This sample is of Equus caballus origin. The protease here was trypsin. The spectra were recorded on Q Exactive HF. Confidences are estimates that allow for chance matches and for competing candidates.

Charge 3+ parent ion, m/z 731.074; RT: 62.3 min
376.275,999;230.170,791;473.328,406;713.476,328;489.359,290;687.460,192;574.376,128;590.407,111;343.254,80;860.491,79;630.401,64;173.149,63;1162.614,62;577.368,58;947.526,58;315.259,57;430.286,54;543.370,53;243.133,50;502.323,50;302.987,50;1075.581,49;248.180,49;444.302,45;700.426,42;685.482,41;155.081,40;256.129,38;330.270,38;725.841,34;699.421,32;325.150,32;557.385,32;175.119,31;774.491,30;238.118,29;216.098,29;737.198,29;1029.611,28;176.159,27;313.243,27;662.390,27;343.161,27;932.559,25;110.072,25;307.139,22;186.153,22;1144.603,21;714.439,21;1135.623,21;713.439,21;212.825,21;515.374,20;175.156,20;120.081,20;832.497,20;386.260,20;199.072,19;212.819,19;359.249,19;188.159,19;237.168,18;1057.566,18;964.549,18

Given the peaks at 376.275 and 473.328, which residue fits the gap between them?
Peak-to-peak difference 97.053; matches proline (P), residue mass 97.053.

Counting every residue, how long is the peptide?
Residues: 17.

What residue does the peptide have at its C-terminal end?
The residue is lysine (K).

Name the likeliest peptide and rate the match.
#1 [TMT6plex]-LSISTESQSPGTSLTPK[TMT6plex] (99%)

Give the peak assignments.
376.275 (y1+), 473.328 (y2+), 237.168 (y2++), 574.376 (y3+), 687.460 (y4+), 774.491 (y5+), 932.559 (y7+), 1029.611 (y8+), 343.254 (b1+), 430.286 (b2+), 543.370 (b3+), 630.401 (b4+), 860.491 (b6+), 947.526 (b7+), 1075.581 (b8+), 1162.614 (b9+), 359.249 (y1-NH3+), 713.439 (b5-H2O+), 1057.566 (b8-H2O+), 1144.603 (b9-H2O+), 315.259 (a1+), 515.374 (a3+), 832.497 (a6+), 155.081 (int PG), 216.098 (int SQ), 238.118 (int PGT-H2O), 256.129 (int PGT), 343.161 (int SPGT), 230.170 (tag ion)